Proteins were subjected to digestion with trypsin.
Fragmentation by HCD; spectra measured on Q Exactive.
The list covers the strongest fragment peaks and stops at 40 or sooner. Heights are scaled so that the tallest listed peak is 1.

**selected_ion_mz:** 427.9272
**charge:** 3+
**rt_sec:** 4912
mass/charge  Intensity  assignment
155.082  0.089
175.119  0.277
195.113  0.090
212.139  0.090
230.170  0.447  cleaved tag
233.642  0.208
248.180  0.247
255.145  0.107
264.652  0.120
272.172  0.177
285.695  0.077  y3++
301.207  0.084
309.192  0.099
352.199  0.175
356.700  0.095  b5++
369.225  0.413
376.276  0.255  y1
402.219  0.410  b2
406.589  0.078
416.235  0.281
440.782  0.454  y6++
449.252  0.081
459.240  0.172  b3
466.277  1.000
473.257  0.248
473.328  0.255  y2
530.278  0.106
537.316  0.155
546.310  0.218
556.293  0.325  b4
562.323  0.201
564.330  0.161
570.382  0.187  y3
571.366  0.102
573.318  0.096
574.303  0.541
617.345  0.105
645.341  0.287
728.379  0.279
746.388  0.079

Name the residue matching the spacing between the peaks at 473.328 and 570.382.
Difference 97.054, in line with proline (P) (residue mass 97.053).

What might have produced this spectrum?
1. (+229.16)-GDGPRPPK(+229.16) [99%]

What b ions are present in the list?
b2, b3, b4 and b5.

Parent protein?
ATP-dependent RNA helicase A (DHX9, Q08211), residues 1156 to 1163.